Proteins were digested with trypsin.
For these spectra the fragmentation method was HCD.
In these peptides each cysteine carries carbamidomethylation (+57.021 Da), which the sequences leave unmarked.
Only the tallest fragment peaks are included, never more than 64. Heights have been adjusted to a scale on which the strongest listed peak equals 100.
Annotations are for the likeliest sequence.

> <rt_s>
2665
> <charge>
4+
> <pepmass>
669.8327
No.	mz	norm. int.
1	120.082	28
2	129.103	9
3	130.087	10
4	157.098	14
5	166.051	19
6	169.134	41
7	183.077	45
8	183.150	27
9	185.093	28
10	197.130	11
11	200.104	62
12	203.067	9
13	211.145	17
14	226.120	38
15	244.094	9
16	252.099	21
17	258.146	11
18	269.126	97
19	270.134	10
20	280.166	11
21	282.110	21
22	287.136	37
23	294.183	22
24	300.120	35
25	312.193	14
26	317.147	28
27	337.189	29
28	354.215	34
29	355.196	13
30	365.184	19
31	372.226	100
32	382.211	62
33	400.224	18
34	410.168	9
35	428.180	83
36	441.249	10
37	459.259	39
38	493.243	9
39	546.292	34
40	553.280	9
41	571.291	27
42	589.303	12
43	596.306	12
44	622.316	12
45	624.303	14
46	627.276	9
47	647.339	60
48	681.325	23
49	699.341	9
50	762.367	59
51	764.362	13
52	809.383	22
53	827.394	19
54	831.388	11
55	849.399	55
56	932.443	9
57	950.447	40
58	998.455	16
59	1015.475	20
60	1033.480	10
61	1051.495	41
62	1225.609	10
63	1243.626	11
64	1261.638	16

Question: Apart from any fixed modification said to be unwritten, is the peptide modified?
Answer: None.

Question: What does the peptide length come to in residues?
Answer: Peptide length = 26 residues.

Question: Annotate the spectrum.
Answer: 372.226 (y3 +PQK); 459.259 (y4 +S); 546.292 (y5 +S); 647.339 (y6 +T); 762.367 (y7 +D); 849.399 (y8 +S); 950.447 (y9 +T); 1051.495 (y10 +T); 1261.638 (y12 +PL); 200.104 (b2 +AQ); 287.136 (b3 +S); 400.224 (b4 +L); 699.341 (b7 +PSD); 827.394 (b8 +Q); 129.103 (y1-H2O); 130.087 (y1-NH3); 258.146 (y2-NH3); 354.215 (y3-H2O); 355.196 (y3-NH3); 441.249 (y4-H2O); 831.388 (y8-H2O); 932.443 (y9-H2O); 1033.480 (y10-H2O); 1243.626 (y12-H2O); 622.316 (y12-H2O^2); 183.077 (b2-NH3); 269.126 (b3-H2O); 382.211 (b4-H2O); 681.325 (b7-H2O); 809.383 (b8-H2O); 157.098 (VG internal); 169.134 (PV-CO internal); 183.150 (LP-CO internal); 185.093 (PS internal); 197.130 (PV internal); 203.067 (SD internal); 211.145 (LP internal); 226.120 (QP internal); 244.094 (DQ internal); 282.110 (PSD-H2O internal); 294.183 (PLT-H2O internal); 300.120 (PSD internal); 312.193 (PLT internal); 428.180 (PSDQ internal); 589.303 (PVGTFS internal); 624.303 (PSDQPV internal); 120.082 (Imm-F)

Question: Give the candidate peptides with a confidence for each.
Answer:
1. AQSLPSDQPVGTFSPLTTSDTSSPQK [99%]

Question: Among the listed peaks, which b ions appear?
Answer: b2, b3, b4, b7 and b8.

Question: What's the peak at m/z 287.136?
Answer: The m/z 287.136 peak is b3, meaning the first 3 residues (AQS), charge 1+.